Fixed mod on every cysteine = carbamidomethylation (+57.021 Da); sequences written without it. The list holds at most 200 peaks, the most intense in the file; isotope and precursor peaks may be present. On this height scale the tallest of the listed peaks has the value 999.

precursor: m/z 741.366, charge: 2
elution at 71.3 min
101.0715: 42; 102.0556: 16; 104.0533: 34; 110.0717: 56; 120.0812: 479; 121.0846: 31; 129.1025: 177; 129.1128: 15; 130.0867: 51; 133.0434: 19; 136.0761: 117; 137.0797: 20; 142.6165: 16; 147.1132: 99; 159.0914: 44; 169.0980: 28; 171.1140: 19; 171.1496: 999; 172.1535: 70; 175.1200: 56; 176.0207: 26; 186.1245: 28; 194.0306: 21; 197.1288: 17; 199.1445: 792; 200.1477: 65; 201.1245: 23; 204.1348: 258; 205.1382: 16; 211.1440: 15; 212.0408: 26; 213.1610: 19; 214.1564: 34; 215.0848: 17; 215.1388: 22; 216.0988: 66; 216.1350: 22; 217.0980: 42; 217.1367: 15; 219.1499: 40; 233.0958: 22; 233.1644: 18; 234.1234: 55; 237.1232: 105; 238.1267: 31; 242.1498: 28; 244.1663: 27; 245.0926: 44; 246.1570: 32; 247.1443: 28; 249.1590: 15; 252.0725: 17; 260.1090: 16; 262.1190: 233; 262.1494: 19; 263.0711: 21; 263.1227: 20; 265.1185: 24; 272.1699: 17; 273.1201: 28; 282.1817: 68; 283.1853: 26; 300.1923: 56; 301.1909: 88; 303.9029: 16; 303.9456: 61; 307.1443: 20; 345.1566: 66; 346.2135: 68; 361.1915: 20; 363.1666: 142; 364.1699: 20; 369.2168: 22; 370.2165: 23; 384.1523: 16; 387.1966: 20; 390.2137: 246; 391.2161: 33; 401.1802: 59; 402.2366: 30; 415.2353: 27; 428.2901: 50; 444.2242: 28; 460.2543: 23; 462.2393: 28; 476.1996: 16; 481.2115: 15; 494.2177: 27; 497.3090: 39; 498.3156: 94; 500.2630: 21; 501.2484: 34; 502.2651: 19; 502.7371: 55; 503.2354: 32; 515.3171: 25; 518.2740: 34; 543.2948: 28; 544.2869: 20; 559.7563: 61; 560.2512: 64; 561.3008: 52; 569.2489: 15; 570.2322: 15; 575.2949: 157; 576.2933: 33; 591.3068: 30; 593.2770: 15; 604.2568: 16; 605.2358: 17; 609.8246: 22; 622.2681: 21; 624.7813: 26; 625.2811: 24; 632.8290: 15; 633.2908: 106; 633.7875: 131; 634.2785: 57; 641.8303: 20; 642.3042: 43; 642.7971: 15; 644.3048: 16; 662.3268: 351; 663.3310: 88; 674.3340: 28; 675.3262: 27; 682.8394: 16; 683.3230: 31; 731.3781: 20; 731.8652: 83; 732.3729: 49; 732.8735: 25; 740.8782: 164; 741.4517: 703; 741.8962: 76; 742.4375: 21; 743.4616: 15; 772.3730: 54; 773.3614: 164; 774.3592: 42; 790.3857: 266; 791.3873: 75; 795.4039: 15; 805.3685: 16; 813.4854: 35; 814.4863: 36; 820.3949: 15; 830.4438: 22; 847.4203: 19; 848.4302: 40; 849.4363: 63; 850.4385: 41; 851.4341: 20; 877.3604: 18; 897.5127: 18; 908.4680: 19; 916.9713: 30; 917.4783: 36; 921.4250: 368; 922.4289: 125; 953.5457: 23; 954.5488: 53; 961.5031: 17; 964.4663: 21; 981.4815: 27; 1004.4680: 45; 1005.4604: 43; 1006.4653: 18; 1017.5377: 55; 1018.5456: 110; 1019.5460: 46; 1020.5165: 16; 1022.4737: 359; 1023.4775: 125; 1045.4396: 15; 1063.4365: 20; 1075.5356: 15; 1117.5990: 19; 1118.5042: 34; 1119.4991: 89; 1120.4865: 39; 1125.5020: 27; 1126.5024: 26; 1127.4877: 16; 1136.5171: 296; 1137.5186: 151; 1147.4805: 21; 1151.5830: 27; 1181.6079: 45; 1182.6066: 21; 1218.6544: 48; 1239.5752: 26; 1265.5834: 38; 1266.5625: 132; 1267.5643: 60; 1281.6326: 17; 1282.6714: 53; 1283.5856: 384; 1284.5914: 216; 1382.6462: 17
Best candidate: VVFNTMQSGQWGK
ID confidence: high, 99%
Chemical formula: C66H100N18O19S
Monoisotopic mass: 1480.7133 Da
Explained intensity: 65%
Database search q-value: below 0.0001
Taxon: Mus musculus
Residues whose order the peaks leave open: none
Interpreted peaks: [(171.1496, "a2"), (199.1445, "b2"), (120.0812, "immonium F"), (1283.5856, "y11"), (921.4250, "y8"), (1022.4737, "y9"), (662.3268, "y6"), (1136.5171, "y10"), (790.3857, "y7"), (204.1348, "y2"), (390.2137, "y3"), (262.1190, "internal FN"), (1284.5914, "y11 M+1"), (129.1025, "y1-H2O"), (773.3614, "y7-NH3"), (575.2949, "y5"), (1137.5186, "y10 M+1"), (363.1666, "internal FNT"), (1266.5625, "y11-NH3"), (633.7875, "y11-NH3²⁺"), (1023.4775, "y9 M+1"), (922.4289, "y8 M+1"), (633.2908, "y11-H2O²⁺"), (147.1132, "y1"), (1119.4991, "y10-NH3"), (663.3310, "y6 M+1"), (791.3873, "y7 M+1"), (172.1535, "a2 M+1"), (346.2135, "b3"), (216.0988, "internal NT"), (345.1566, "internal FNT-H2O"), (200.1477, "b2 M+1"), (560.2512, "y10-NH3²⁺"), (559.7563, "y10-H2O²⁺"), (1267.5643, "y11-NH3 M+1"), (401.1802, "internal QSGQ"), (234.1234, "internal FN-CO"), (502.7371, "y9-H2O²⁺"), (772.3730, "y7-H2O"), (561.3008, "b5"), (130.0867, "y1-NH3"), (1004.4680, "y9-H2O"), (159.0914, "immonium W"), (101.0715, "immonium Q"), (774.3592, "y7-NH3 M+1"), (219.1499, "internal VF-CO"), (1265.5834, "y11-H2O"), (1118.5042, "y10-H2O"), (104.0533, "immonium M"), (501.2484, "y4-NH3"), (518.2740, "y4"), (391.2161, "y3 M+1"), (576.2933, "y5 M+1"), (503.2354, "y9-H2O²⁺ M+1"), (683.3230, "y12-NH3²⁺"), (121.0846, "immonium F M+1"), (462.2393, "internal VFNT"), (273.1201, "internal QSG"), (247.1443, "internal VF"), (543.2948, "b5-H2O"), (674.3340, "b6-H2O"), (186.1245, "y2-H2O"), (460.2543, "b4"), (233.0958, "internal TM"), (500.2630, "y4-H2O"), (964.4663, "b9"), (263.1227, "internal FN M+1"), (364.1699, "internal FNT M+1"), (215.0848, "internal TM-H2O"), (1382.6462, "y12"), (260.1090, "internal MQ"), (205.1382, "y2 M+1")]

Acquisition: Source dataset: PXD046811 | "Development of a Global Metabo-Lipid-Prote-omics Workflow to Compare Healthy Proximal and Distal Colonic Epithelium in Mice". Sample origin: Mus musculus. Experimental condition: genotype: wild type; health: healthy. enzyme=trypsin. Instrument and fragmentation method: Q Exactive HF-X, HCD.